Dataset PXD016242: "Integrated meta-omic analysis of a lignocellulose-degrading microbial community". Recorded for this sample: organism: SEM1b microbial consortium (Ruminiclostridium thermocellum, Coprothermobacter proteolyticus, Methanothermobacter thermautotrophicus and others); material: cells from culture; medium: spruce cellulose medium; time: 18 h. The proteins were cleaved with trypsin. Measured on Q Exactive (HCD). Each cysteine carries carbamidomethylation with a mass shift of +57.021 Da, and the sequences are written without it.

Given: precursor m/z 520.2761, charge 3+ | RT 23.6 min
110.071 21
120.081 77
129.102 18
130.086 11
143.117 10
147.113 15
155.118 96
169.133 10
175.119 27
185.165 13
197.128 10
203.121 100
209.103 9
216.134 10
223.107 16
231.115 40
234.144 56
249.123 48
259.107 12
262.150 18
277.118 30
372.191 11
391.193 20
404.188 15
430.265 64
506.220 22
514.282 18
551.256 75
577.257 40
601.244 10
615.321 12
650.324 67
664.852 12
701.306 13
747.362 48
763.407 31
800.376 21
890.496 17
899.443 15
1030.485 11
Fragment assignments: imm H (110.071), imm F (120.081), y1-H2O (129.102), y1-NH3 (130.086), y1 (147.113), a2 (203.121), y2-H2O (216.134), b2 (231.115), y2 (234.144), y4 (430.265), y9 2+ (514.282), y11 2+ (615.321), y12 2+ (664.852), y8 (890.496), b9 (1030.485)
Peptide: VMVMAHFDVVPVSK
Conf.: secure, 99%
Molecular formula: C71H115N17O18S2
Explained intensity: 41%
Bond coverage: 8 of 13
Source protein: Succinyl-diaminopimelate desuccinylase (COPRO5265_1515, B5Y693)
Species: Coprothermobacter proteolyticus